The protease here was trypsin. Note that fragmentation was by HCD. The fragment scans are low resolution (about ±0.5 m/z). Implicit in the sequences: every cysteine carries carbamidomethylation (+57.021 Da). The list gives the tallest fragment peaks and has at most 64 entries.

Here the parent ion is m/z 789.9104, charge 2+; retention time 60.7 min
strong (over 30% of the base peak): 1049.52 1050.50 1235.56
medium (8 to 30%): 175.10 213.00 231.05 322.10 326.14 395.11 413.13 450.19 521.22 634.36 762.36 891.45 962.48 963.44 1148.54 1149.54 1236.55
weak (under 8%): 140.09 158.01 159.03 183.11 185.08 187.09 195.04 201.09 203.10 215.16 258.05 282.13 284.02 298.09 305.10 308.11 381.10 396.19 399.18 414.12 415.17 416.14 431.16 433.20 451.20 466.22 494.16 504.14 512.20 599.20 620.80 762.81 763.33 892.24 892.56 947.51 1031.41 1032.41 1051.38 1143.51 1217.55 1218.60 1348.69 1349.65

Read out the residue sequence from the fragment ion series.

Neutral mass 1577.806 Da (precursor m/z 789.9104, 2+).

y series, read from the C-terminus, starting from water plus a proton (19.018):
y1 175.10: +156.08 = R
y2 322.10: +147.00 = F
y3 450.19: +128.09 = K/Q
y4 521.22: +71.03 = A
y5 634.36: +113.14 = L/I
y6 762.36: +128.00 = K/Q
y7 891.45: +129.09 = E
y8 962.48: +71.03 = A
y9 1049.52: +87.04 = S
y10 1148.54: +99.02 = V
y11 1235.56: +87.02 = S
y12 1348.69: +113.13 = L/I
Last y ion to MH+: 230.12 = tentatively D + D, or E + T, or M + V, order unknown

b ions in order from the N-terminus, measured from a proton (1.007):
b2 231.05: +230.04 = tentatively D + D, or E + T, or M + V, order unknown
b4 431.16: +200.11 = tentatively A + E, or L/I + S, or T + V, order unknown

Sequence with mass gaps: {230.04}LSVSAE(K/Q)LA(K/Q)FR. L = Leu or Ile.

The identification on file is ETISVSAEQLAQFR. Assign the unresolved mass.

230.04 Da is ET, whose residues add up to 230.090.
The whole peptide comes to 1577.805 Da, against 1577.806 measured.

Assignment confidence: very strong
Explained peaks: y1-NH3+ 158.01; y1+ 175.10; a2+ 203.10; b2-H2O+ 213.00; b2+ 231.05; y2-NH3+ 305.10; y2+ 322.10; b3-H2O+ 326.14; b4-H2O+ 413.13; b4+ 431.16; y3-NH3+ 433.20; y3+ 450.19; y3+ isotope 451.20; y4-NH3+ 504.14; b5-H2O+ 512.20; y4+ 521.22; b6-H2O+ 599.20; y5+ 634.36; y6+ 762.36; y7+ 891.45; y8+ 962.48; y8+ isotope 963.44; y9-H2O+ 1031.41; y9+ 1049.52; y9+ isotope 1050.50; y10+ 1148.54; y10+ isotope 1149.54; y11-H2O+ 1217.55; y11+ 1235.56; y11+ isotope 1236.55; y12+ 1348.69; y12+ isotope 1349.65